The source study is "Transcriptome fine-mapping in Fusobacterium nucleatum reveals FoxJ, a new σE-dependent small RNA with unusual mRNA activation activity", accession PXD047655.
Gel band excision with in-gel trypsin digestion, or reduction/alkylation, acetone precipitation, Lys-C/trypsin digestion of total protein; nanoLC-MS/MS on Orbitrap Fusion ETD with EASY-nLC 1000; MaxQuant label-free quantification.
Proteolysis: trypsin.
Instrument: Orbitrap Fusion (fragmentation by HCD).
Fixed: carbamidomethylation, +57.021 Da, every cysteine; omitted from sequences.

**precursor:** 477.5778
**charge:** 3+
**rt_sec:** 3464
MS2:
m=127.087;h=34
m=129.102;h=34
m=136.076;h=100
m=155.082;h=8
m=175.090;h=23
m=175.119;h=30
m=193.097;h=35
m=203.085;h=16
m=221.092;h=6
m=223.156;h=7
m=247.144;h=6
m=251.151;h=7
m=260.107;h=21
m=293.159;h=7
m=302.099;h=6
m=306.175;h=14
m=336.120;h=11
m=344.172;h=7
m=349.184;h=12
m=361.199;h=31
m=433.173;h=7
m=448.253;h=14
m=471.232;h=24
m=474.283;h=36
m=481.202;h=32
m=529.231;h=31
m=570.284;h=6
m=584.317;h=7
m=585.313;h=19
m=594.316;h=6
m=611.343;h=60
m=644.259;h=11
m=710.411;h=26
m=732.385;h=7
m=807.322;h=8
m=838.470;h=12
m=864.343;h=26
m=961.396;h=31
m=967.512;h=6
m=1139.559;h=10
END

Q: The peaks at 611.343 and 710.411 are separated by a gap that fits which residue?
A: The spacing comes out at 99.068. That corresponds to valine (V), residue mass 99.068.

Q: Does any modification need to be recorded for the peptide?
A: No modification to report.

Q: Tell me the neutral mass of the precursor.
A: The m/z less the proton mass (1.00728), all multiplied by 3, is 1429.712 Da.

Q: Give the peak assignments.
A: y1 (175.119), y2 (361.199), y3 (474.283), y4 (611.343), y4^2 (306.175), y5 (710.411), y6 (838.470), y7 (967.512), y9 (1139.559), y9^2 (570.284), b3 (349.184), y2-NH3 (344.172), y4-NH3 (594.316), internal YG-CO (193.097), internal YG (221.092), internal HI-CO (223.156), internal HI (251.151), internal GDE (302.099), internal YGD (336.120), immonium Y (136.076)

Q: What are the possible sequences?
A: KYGDEQVHIWR
P(correct): 0.99